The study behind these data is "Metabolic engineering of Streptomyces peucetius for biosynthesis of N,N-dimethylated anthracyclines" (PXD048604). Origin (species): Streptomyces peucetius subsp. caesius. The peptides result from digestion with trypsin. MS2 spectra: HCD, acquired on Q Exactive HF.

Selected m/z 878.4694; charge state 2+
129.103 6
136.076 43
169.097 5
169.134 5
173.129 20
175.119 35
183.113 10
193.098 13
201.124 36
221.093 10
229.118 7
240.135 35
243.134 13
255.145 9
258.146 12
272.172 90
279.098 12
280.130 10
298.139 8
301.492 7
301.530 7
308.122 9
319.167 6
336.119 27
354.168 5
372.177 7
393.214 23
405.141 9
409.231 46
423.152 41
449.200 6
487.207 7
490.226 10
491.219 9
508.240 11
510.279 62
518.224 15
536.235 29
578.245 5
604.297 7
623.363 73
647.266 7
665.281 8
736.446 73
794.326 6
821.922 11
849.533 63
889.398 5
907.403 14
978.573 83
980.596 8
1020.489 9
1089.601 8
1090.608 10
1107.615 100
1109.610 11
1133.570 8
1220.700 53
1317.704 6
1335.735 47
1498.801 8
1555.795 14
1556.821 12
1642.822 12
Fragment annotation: y1 +R = 175.119, y2 +P = 272.172, y3 +H = 409.231, y4 +T = 510.279, y5 +L = 623.363, y6 +L = 736.446, y7 +L = 849.533, y8 +E = 978.573, y9 +E = 1107.615, y10 +L = 1220.700, y11 +D = 1335.735, y12 +Y = 1498.801, y14++ +SG = 821.922, b2 +IS = 201.124, b3 +G = 258.146, b5 +YD = 536.235, b8 +LEE = 907.403, b9 +L = 1020.489, b10 +L = 1133.570, y2-NH3 = 255.145, y9-H2O = 1089.601, b2-H2O = 183.113, b3-H2O = 240.135, b5-H2O = 518.224, b8-H2O = 889.398, a2 = 173.129, a5 = 508.240, GY-CO internal = 193.098, GY internal = 221.093, DL internal = 229.118, LE internal = 243.134, YD internal = 279.098, SGY internal = 308.122, GYD internal = 336.119, LEE-H2O internal = 354.168, LEE internal = 372.177, SGYD internal = 423.152, GYDL internal = 449.200, DLEE internal = 487.207, Y immonium = 136.076, y9-H2O iso1 = 1090.608
Interpretation: ISGYDLEELLLTHPR, firm, 99%
PTMs: none
Precursor error: +2.2 ppm
Explained intensity: 85%
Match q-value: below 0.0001
Neutral mass: 1754.924 Da